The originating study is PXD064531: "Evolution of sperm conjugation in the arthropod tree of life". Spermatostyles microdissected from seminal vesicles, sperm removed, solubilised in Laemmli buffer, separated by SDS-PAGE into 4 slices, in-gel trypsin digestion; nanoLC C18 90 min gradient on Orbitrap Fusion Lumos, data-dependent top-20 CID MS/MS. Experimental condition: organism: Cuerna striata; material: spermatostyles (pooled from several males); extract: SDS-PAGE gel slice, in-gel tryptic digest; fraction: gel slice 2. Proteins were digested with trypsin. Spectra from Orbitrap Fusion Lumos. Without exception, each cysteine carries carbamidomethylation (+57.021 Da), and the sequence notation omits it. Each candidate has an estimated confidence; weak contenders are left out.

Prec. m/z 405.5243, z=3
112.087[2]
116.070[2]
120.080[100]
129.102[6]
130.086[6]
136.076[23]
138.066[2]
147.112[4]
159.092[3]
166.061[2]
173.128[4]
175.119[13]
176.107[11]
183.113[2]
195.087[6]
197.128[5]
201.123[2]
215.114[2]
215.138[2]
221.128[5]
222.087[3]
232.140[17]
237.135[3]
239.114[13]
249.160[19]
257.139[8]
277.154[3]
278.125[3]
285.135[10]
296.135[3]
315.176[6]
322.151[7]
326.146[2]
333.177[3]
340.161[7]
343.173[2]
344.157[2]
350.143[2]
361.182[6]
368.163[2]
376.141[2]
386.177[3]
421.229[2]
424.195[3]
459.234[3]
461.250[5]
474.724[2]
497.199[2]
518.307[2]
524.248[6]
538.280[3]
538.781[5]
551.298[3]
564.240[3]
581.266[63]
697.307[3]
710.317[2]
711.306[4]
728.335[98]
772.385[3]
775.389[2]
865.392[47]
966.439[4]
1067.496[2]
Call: FTTHFGYEGR
Match probability: 99%
Mods: none | Molecular formula: C56H75N15O16 | Calculated mass: 1213.5516 Da | Precursor mass error: -0.5 ppm | Explained intensity: 76% | Bond coverage: 9 of 9 | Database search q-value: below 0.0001 | Protein: Uncharacterized protein (g.33079, A0A1B6FCI9) | Position in protein: 125-134
Interpreted peaks:
112.087: immonium R-NH3
120.080: immonium F
136.076: immonium Y
175.119: y1
215.114: y2-NH3
221.128: a2
232.140: y2
239.114: internal-TH
257.139: internal-HF-CO
285.135: internal-HF
322.151: internal-TTH-H2O
340.161: internal-TTH
343.173: y3-H2O
344.157: y3-NH3
361.182: y3
424.195: y7-H2O²⁺
474.724: y8-H2O²⁺
497.199: internal-FGYE
524.248: y4
564.240: y5-NH3
581.266: y5
710.317: y6-H2O
711.306: y6-NH3
728.335: y6
865.392: y7
966.439: y8
1067.496: y9